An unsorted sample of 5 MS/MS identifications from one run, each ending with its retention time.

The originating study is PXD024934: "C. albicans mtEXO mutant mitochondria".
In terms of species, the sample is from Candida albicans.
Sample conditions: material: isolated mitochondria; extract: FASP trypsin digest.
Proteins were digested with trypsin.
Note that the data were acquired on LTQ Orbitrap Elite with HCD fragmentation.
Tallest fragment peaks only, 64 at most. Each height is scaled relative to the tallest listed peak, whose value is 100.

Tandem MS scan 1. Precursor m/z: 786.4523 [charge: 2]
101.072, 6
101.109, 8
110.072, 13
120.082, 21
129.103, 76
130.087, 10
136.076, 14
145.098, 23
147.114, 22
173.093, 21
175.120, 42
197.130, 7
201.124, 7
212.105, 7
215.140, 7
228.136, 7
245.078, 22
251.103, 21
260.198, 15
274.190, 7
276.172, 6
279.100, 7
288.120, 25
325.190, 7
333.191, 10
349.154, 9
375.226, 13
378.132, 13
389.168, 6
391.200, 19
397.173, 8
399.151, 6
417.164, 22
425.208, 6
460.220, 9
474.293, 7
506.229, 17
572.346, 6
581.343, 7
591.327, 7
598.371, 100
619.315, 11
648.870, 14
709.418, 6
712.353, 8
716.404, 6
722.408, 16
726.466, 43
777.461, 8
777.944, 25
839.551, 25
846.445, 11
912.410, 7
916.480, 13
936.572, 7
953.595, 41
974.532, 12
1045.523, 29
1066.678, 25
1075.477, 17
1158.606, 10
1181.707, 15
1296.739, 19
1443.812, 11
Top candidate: KFDDLNLKPNIVR
Confidence: secure
Ions assigned:
101.072, 6 = n/a
101.109, 8 = a1
110.072, 13 = n/a
120.082, 21 = immonium F
129.103, 76 = n/a
130.087, 10 = n/a
136.076, 14 = n/a
145.098, 23 = n/a
147.114, 22 = n/a
173.093, 21 = n/a
175.120, 42 = y1
197.130, 7 = n/a
201.124, 7 = n/a
212.105, 7 = PN internal
215.140, 7 = n/a
228.136, 7 = LN internal
245.078, 22 = n/a
251.103, 21 = n/a
260.198, 15 = n/a
274.190, 7 = y2
276.172, 6 = b2
279.100, 7 = n/a
288.120, 25 = n/a
325.190, 7 = PNI internal
333.191, 10 = n/a
349.154, 9 = n/a
375.226, 13 = n/a
378.132, 13 = FDD internal
389.168, 6 = n/a
391.200, 19 = b3
397.173, 8 = n/a
399.151, 6 = n/a
417.164, 22 = n/a
425.208, 6 = n/a
460.220, 9 = n/a
474.293, 7 = n/a
506.229, 17 = b4
572.346, 6 = n/a
581.343, 7 = y5-NH3
591.327, 7 = n/a
598.371, 100 = y5
619.315, 11 = b5
648.870, 14 = y11(2+)
709.418, 6 = n/a
712.353, 8 = n/a
716.404, 6 = n/a
722.408, 16 = y12(2+)
726.466, 43 = y6
777.461, 8 = n/a
777.944, 25 = parent-NH3(2+)
839.551, 25 = y7
846.445, 11 = b7
912.410, 7 = n/a
916.480, 13 = n/a
936.572, 7 = y8-NH3
953.595, 41 = y8
974.532, 12 = b8
1045.523, 29 = n/a
1066.678, 25 = y9
1075.477, 17 = n/a
1158.606, 10 = n/a
1181.707, 15 = y10
1296.739, 19 = y11
1443.812, 11 = y12
tR = 68.7 min

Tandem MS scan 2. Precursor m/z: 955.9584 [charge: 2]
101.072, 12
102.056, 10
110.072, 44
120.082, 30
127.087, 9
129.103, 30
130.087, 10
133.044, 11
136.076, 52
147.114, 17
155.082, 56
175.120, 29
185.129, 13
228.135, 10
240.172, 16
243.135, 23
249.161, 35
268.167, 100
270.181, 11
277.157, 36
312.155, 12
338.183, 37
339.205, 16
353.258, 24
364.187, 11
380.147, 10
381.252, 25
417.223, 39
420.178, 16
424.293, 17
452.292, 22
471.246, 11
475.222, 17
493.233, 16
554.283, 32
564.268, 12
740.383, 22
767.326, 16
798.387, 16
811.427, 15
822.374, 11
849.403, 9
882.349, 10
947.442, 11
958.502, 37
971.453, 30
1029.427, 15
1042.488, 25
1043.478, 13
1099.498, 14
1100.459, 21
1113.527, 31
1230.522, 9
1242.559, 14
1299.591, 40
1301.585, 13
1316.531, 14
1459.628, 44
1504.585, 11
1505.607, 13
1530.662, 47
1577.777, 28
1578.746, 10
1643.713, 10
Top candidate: PGLLAC[+57.0215]GEAAC[+57.0215]ASVHGANR
Confidence: secure
Ions assigned:
101.072, 12 = n/a
102.056, 10 = immonium E
110.072, 44 = immonium H
120.082, 30 = n/a
127.087, 9 = a2
129.103, 30 = n/a
130.087, 10 = n/a
133.044, 11 = immonium C(cam)
136.076, 52 = n/a
147.114, 17 = n/a
155.082, 56 = b2
175.120, 29 = y1
185.129, 13 = LA internal
228.135, 10 = n/a
240.172, 16 = a3
243.135, 23 = n/a
249.161, 35 = n/a
268.167, 100 = b3
270.181, 11 = n/a
277.157, 36 = n/a
312.155, 12 = n/a
338.183, 37 = n/a
339.205, 16 = n/a
353.258, 24 = a4
364.187, 11 = n/a
380.147, 10 = n/a
381.252, 25 = b4
417.223, 39 = y4
420.178, 16 = n/a
424.293, 17 = a5
452.292, 22 = b5
471.246, 11 = n/a
475.222, 17 = n/a
493.233, 16 = n/a
554.283, 32 = y5
564.268, 12 = n/a
740.383, 22 = y7
767.326, 16 = n/a
798.387, 16 = b8
811.427, 15 = y8
822.374, 11 = y16(2+)
849.403, 9 = n/a
882.349, 10 = n/a
947.442, 11 = parent-NH3(2+)
958.502, 37 = n/a
971.453, 30 = y9
1029.427, 15 = n/a
1042.488, 25 = y10
1043.478, 13 = n/a
1099.498, 14 = n/a
1100.459, 21 = n/a
1113.527, 31 = y11
1230.522, 9 = n/a
1242.559, 14 = n/a
1299.591, 40 = y13
1301.585, 13 = n/a
1316.531, 14 = n/a
1459.628, 44 = y14
1504.585, 11 = n/a
1505.607, 13 = n/a
1530.662, 47 = y15
1577.777, 28 = n/a
1578.746, 10 = n/a
1643.713, 10 = n/a
tR = 103.2 min

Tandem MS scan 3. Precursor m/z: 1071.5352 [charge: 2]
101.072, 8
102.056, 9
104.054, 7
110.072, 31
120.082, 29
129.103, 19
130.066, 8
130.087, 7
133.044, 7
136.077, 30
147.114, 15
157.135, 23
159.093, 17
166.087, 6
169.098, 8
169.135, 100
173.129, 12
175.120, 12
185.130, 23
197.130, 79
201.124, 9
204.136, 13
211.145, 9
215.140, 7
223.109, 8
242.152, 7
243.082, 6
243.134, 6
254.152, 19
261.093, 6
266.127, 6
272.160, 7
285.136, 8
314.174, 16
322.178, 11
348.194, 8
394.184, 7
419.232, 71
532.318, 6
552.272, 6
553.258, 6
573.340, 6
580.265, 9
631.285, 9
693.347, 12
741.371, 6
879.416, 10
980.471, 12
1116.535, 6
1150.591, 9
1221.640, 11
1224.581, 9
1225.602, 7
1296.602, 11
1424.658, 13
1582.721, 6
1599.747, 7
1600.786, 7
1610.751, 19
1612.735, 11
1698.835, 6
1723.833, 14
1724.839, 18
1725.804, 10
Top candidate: AIEMEGLTWGAHQWIPVGF
Confidence: secure
Ions assigned:
101.072, 8 = immonium Q
102.056, 9 = immonium E
104.054, 7 = immonium M
110.072, 31 = immonium H
120.082, 29 = immonium F
129.103, 19 = n/a
130.066, 8 = n/a
130.087, 7 = n/a
133.044, 7 = n/a
136.077, 30 = n/a
147.114, 15 = n/a
157.135, 23 = a2
159.093, 17 = immonium W
166.087, 6 = y1
169.098, 8 = n/a
169.135, 100 = n/a
173.129, 12 = n/a
175.120, 12 = n/a
185.130, 23 = b2
197.130, 79 = n/a
201.124, 9 = n/a
204.136, 13 = n/a
211.145, 9 = n/a
215.140, 7 = n/a
223.109, 8 = y2
242.152, 7 = n/a
243.082, 6 = n/a
243.134, 6 = n/a
254.152, 19 = PVG internal
261.093, 6 = n/a
266.127, 6 = GAH internal
272.160, 7 = GLT internal
285.136, 8 = n/a
314.174, 16 = b3
322.178, 11 = y3
348.194, 8 = n/a
394.184, 7 = GAHQ internal
419.232, 71 = y4
532.318, 6 = y5
552.272, 6 = n/a
553.258, 6 = n/a
573.340, 6 = n/a
580.265, 9 = n/a
631.285, 9 = b6
693.347, 12 = n/a
741.371, 6 = n/a
879.416, 10 = n/a
980.471, 12 = b18-NH3(2+)
1116.535, 6 = n/a
1150.591, 9 = n/a
1221.640, 11 = n/a
1224.581, 9 = n/a
1225.602, 7 = n/a
1296.602, 11 = b12
1424.658, 13 = b13
1582.721, 6 = n/a
1599.747, 7 = n/a
1600.786, 7 = n/a
1610.751, 19 = b14
1612.735, 11 = n/a
1698.835, 6 = n/a
1723.833, 14 = b15
1724.839, 18 = b15 13C
1725.804, 10 = n/a
tR = 171.6 min

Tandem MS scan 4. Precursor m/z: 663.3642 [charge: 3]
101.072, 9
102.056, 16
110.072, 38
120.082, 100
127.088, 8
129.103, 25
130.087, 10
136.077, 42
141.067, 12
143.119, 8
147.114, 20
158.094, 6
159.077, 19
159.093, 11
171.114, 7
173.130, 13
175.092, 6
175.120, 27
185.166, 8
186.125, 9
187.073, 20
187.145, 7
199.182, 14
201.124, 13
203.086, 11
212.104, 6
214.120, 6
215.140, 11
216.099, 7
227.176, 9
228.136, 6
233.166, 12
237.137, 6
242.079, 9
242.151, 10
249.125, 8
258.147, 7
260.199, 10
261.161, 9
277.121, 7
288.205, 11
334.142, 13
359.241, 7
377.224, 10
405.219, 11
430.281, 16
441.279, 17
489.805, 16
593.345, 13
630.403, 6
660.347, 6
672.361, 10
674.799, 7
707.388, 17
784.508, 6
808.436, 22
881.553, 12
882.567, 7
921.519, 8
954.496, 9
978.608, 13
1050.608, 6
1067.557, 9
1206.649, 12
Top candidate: GEFIVVHN[+0.9840]GIITNYAALR
Confidence: probable
Ions assigned:
101.072, 9 = n/a
102.056, 16 = immonium E
110.072, 38 = immonium H
120.082, 100 = immonium F
127.088, 8 = n/a
129.103, 25 = n/a
130.087, 10 = n/a
136.077, 42 = immonium Y
141.067, 12 = n/a
143.119, 8 = GI-CO internal
147.114, 20 = n/a
158.094, 6 = y1-NH3
159.077, 19 = a2
159.093, 11 = n/a
171.114, 7 = GI internal
173.130, 13 = n/a
175.092, 6 = n/a
175.120, 27 = y1
185.166, 8 = n/a
186.125, 9 = n/a
187.073, 20 = b2
187.145, 7 = IT-CO internal
199.182, 14 = II-CO internal
201.124, 13 = n/a
203.086, 11 = n/a
212.104, 6 = n/a
214.120, 6 = n/a
215.140, 11 = IT internal
216.099, 7 = TN internal
227.176, 9 = II internal
228.136, 6 = n/a
233.166, 12 = FI-CO internal
237.137, 6 = VH internal
242.079, 9 = n/a
242.151, 10 = n/a
249.125, 8 = EF-CO internal
258.147, 7 = n/a
260.199, 10 = n/a
261.161, 9 = FI internal
277.121, 7 = EF internal
288.205, 11 = y2
334.142, 13 = b3
359.241, 7 = y3
377.224, 10 = n/a
405.219, 11 = n/a
430.281, 16 = y4
441.279, 17 = n/a
489.805, 16 = n/a
593.345, 13 = y5
630.403, 6 = n/a
660.347, 6 = n/a
672.361, 10 = y12(2+)
674.799, 7 = n/a
707.388, 17 = y6
784.508, 6 = n/a
808.436, 22 = y7
881.553, 12 = n/a
882.567, 7 = n/a
921.519, 8 = y8
954.496, 9 = n/a
978.608, 13 = n/a
1050.608, 6 = n/a
1067.557, 9 = b10
1206.649, 12 = y11
tR = 116.8 min

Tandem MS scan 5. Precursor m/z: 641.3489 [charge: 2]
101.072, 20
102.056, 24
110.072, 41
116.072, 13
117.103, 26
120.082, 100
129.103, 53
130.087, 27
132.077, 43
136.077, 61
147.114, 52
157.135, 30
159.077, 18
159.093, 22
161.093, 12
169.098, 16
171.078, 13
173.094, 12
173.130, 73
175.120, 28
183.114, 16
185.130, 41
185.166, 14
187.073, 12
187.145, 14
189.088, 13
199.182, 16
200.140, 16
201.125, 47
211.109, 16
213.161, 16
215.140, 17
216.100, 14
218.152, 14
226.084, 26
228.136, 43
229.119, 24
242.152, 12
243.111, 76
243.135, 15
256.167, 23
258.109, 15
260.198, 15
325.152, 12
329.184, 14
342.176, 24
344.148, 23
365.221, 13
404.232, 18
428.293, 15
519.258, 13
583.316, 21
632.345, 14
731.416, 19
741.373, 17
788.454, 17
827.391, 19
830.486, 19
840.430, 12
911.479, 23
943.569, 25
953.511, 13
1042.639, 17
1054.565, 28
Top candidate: VQTLEQHDALK
Confidence: secure
Ions assigned:
101.072, 20 = immonium Q
102.056, 24 = immonium E
110.072, 41 = immonium H
116.072, 13 = n/a
117.103, 26 = n/a
120.082, 100 = n/a
129.103, 53 = y1-H2O
130.087, 27 = y1-NH3
132.077, 43 = n/a
136.077, 61 = n/a
147.114, 52 = y1
157.135, 30 = n/a
159.077, 18 = n/a
159.093, 22 = n/a
161.093, 12 = n/a
169.098, 16 = n/a
171.078, 13 = n/a
173.094, 12 = n/a
173.130, 73 = n/a
175.120, 28 = n/a
183.114, 16 = n/a
185.130, 41 = n/a
185.166, 14 = n/a
187.073, 12 = n/a
187.145, 14 = n/a
189.088, 13 = n/a
199.182, 16 = n/a
200.140, 16 = a2
201.125, 47 = n/a
211.109, 16 = b2-NH3
213.161, 16 = n/a
215.140, 17 = n/a
216.100, 14 = n/a
218.152, 14 = n/a
226.084, 26 = n/a
228.136, 43 = b2
229.119, 24 = n/a
242.152, 12 = n/a
243.111, 76 = n/a
243.135, 15 = n/a
256.167, 23 = n/a
258.109, 15 = n/a
260.198, 15 = y2
325.152, 12 = n/a
329.184, 14 = b3
342.176, 24 = n/a
344.148, 23 = n/a
365.221, 13 = n/a
404.232, 18 = n/a
428.293, 15 = n/a
519.258, 13 = n/a
583.316, 21 = n/a
632.345, 14 = parent-H2O(2+)
731.416, 19 = n/a
741.373, 17 = n/a
788.454, 17 = n/a
827.391, 19 = n/a
830.486, 19 = n/a
840.430, 12 = y7
911.479, 23 = n/a
943.569, 25 = n/a
953.511, 13 = y8
1042.639, 17 = n/a
1054.565, 28 = y9
tR = 129.8 min